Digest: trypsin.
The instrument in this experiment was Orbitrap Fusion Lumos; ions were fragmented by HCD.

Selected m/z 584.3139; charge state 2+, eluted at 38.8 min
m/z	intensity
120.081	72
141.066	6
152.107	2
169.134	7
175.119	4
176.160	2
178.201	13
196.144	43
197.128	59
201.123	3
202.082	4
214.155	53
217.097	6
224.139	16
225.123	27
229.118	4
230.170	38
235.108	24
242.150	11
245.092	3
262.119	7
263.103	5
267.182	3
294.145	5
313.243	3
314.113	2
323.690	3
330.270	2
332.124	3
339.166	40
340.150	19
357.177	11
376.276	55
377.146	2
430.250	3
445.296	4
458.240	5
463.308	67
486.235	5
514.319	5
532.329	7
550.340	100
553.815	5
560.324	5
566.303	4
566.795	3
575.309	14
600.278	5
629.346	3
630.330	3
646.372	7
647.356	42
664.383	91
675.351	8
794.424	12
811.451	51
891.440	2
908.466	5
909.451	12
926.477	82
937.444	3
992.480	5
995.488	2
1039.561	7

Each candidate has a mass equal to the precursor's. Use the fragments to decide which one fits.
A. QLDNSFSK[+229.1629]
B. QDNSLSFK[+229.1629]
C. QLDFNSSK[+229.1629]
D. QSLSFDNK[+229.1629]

Candidate C, QLDFNSSK[+229.1629]. The matched b and y ions number 7 for A, 2 for B, 9 for C and 2 for D.

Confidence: 0.99
Ions assigned:
120.081 → Imm-F
201.123 → int. LD-CO
202.082 → int. NS
214.155 → a2
224.139 → b2-H2O
225.123 → b2-NH3
229.118 → int. LD
230.170 → intact tag
235.108 → int. DF-CO
242.150 → b2
262.119 → int. FN
263.103 → int. DF
323.690 → y4-H2O++
339.166 → b3-H2O
340.150 → b3-NH3
357.177 → b3
376.276 → y1
377.146 → int. DFN
445.296 → y2-H2O
463.308 → y2
486.235 → b4-H2O
532.329 → y3-H2O
550.340 → y3
575.309 → precursor-H2O++
600.278 → b5-H2O
646.372 → y4-H2O
647.356 → y4-NH3
664.383 → y4
794.424 → y5-NH3
811.451 → y5
908.466 → y6-H2O
909.451 → y6-NH3
926.477 → y6
1039.561 → y7